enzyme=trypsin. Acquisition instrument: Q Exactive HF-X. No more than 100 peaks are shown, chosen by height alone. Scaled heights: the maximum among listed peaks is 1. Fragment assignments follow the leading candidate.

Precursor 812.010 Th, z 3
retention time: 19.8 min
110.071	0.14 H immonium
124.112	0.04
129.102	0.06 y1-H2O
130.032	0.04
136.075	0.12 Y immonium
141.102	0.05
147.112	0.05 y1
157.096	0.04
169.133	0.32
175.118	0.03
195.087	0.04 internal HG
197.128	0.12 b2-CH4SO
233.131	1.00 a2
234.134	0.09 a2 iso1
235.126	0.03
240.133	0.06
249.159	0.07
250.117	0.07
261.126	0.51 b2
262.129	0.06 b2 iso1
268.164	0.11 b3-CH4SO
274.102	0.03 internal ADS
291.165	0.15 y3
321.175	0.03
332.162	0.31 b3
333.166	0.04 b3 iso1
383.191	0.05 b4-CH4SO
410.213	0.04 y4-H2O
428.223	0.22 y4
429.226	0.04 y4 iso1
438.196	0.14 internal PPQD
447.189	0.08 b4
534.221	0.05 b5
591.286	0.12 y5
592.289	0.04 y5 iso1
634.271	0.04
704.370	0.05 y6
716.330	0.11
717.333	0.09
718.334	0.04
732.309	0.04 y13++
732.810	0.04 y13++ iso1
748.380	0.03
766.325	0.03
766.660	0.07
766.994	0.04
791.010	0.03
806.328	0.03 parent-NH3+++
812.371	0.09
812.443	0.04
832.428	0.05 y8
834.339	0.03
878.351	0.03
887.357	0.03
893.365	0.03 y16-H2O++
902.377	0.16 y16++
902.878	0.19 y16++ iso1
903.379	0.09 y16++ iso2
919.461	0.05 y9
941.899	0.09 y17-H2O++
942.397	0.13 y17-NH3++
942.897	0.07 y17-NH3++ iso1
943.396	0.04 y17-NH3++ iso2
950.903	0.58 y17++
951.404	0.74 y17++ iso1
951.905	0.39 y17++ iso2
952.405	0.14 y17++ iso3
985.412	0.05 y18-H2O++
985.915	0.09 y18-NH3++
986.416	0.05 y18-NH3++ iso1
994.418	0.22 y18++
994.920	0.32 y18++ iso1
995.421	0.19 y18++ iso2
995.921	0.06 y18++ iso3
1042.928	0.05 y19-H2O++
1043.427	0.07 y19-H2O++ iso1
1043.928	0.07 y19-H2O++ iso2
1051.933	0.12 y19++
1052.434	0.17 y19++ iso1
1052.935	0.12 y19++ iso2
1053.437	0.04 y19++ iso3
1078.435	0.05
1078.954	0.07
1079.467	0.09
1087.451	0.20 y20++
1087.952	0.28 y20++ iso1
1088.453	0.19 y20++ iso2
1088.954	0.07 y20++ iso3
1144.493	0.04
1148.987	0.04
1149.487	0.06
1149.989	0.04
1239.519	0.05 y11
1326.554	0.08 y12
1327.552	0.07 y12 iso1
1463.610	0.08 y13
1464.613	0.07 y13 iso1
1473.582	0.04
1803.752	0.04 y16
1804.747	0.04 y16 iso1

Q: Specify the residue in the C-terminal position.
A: Lysine, i.e. K.

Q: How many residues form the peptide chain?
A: 22 residues in total.

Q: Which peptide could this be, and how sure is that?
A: M(ox)LADSPPQDHSC(cam)C(cam)SGALYHGSK
Chance of being right: 99%

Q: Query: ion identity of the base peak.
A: At m/z 233.131 the ion is a2, which denotes the first 2 residues (ML), charge 1+, minus CO.

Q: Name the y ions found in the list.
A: y1, y3, y4, y5, y6, y8, y9, y11, y12, y13, y16, y17, y18, y19 and y20.

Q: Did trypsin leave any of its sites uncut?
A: None were missed.

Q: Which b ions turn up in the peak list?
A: b2, b3, b4 and b5.